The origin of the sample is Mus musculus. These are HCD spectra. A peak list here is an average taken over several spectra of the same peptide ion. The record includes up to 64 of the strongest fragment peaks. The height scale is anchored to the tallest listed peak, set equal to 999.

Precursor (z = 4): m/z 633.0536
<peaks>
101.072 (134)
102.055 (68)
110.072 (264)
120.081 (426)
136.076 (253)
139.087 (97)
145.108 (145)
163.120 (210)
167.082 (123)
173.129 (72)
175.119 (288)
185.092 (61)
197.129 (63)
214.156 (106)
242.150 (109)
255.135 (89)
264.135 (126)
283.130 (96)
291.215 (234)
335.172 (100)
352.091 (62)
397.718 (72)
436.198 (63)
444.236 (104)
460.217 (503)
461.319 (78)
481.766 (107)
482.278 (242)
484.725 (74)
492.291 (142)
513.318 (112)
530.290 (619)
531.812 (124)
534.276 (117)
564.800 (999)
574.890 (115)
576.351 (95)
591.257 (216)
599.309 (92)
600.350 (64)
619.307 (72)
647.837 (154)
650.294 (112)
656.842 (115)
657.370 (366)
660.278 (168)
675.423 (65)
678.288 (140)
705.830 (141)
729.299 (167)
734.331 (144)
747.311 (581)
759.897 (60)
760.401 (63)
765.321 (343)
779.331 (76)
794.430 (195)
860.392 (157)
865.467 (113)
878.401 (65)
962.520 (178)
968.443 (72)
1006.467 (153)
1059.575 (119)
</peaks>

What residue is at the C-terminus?
Arginine (R).

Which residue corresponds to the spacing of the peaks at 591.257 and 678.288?
The spacing of 87.031 matches serine (S), whose residue mass is 87.032.

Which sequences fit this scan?
- [+144.1021]-EADMSSIQIPSS[+79.9663]PPAHGSPQLR - 90%
- [+144.1021]-EADMSSIQIPS[+79.9663]SPPAHGSPQLR - 5%
Localization is not certain.

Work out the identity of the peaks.
175.119 -> y1, 513.318 -> y4, 600.350 -> y5, 657.370 -> y6, 794.430 -> y7, 397.718 -> y7++, 865.467 -> y8, 962.520 -> y9, 481.766 -> y9++, 1059.575 -> y10, 530.290 -> y10++, 705.830 -> y13++, 460.217 -> b3, 591.257 -> b4, 678.288 -> b5, 765.321 -> b6, 878.401 -> b7, 1006.467 -> b8, 564.800 -> y11-H3PO4++, 656.842 -> y13-H3PO4++, 660.278 -> b5-H2O, 747.311 -> b6-H2O, 860.392 -> b7-H2O, 650.294 -> a5, 167.082 -> internal PS-H2O, 185.092 -> internal PS, 214.156 -> internal IQ-CO, 242.150 -> internal IQ, 352.091 -> internal PSS[+79.9663], 101.072 -> Imm-Q, 102.055 -> Imm-E, 110.072 -> Imm-H, 145.108 -> intact tag